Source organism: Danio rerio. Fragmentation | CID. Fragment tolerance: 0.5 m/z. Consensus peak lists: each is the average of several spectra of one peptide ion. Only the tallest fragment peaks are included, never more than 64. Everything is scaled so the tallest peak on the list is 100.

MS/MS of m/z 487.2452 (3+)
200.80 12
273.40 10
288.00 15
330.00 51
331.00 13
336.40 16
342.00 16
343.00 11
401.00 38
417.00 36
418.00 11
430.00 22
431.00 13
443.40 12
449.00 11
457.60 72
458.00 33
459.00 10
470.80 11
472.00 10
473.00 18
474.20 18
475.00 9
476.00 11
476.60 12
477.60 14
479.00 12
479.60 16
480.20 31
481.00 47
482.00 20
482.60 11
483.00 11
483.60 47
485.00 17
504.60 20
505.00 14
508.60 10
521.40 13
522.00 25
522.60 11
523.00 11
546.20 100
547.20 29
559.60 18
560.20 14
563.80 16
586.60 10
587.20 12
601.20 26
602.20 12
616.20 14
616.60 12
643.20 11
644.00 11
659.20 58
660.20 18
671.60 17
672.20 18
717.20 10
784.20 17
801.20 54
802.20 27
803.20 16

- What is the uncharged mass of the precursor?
  The neutral mass is 1458.714 Da, from (m/z − 1.00728) × 3.

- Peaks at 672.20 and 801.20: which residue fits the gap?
  Gap: 129.00 | Match: glutamate (E) | Residue mass: 129.04

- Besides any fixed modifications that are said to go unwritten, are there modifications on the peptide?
  Modifications to report: none.

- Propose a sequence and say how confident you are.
  NNLMQAEIEELR (very strong, 99%)

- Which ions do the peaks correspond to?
  - y2, 288.00
- y5^2, 330.00
- b3, 342.00
- b7^2, 401.00
- y3, 417.00
- y3 M+1, 418.00
- y7^2, 430.00
- b8^2, 457.60
- b4, 473.00
- y4, 546.20
- y4 M+1, 547.20
- y9^2, 559.60
- b10^2, 586.60
- b5, 601.20
- b5 M+1, 602.20
- y10^2, 616.20
- b11^2, 643.20
- y5, 659.20
- y5 M+1, 660.20
- b6, 672.20
- b7, 801.20
- b7 M+1, 802.20

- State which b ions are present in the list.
  b3, b4, b5, b6, b7, b8, b10 and b11.

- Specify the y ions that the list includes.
  y2, y3, y4, y5, y7, y9 and y10.

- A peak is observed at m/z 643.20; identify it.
  m/z: 643.20 | Ion: b11^2 | Description: the first 11 residues (NNLMQAEIEEL), charge 2+